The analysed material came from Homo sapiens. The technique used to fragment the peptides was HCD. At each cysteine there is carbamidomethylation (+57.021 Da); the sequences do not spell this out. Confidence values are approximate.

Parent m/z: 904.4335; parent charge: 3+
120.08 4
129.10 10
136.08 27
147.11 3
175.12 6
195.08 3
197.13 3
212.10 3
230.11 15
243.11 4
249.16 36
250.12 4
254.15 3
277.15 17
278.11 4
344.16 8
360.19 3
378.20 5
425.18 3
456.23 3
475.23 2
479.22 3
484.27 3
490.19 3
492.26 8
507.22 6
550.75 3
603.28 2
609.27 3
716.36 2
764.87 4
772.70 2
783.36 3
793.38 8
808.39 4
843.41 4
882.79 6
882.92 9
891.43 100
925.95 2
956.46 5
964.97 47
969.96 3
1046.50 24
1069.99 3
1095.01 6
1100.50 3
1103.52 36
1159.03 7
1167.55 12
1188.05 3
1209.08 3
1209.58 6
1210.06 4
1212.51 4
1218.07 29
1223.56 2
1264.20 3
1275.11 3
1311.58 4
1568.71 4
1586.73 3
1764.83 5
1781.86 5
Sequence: YITQNYFPVGTVVEYECRPGYR
Estimated probability: 99%
Molecular formula: C124H179N31O36S; Calculated mass: 2710.2850 Da; Share of listed intensity explained: 86%; Organism: Homo sapiens; Order taken from the database: Y1-I2, P8-V9, T11-E14, Y15-E16, C17-R18, P19-Y21
Labelled peaks: 120.08 -> imm(F); 136.08 -> imm(Y); 175.12 -> y1; 197.13 -> internal-PV; 212.10 -> internal-TQ-H2O; 230.11 -> internal-TQ; 243.11 -> internal-QN; 249.16 -> a2; 250.12 -> internal-NY-CO; 254.15 -> internal-PVG; 277.15 -> b2; 278.11 -> internal-NY; 344.16 -> internal-TQN; 360.19 -> b3-H2O; 378.20 -> b3; 425.18 -> internal-NYF; 475.23 -> y4-NH3; 492.26 -> y4; 507.22 -> internal-TQNY; 550.75 -> y8^2; 603.28 -> b5-NH3; 764.87 -> y12^2; 783.36 -> b6; 793.38 -> y13^2; 808.39 -> y6; 882.92 -> y15-NH3^2; 891.43 -> y15^2; 956.46 -> y16-NH3^2; 964.97 -> y16^2; 1046.50 -> y17^2; 1095.01 -> y18-NH3^2; 1100.50 -> y8; 1103.52 -> y18^2; 1167.55 -> y19^2; 1209.08 -> y20-H2O^2; 1209.58 -> y20-H2O^2 M+1; 1212.51 -> y9-NH3; 1218.07 -> y20^2; 1311.58 -> y10-NH3; 1568.71 -> y13-NH3; 1764.83 -> y15-NH3; 1781.86 -> y15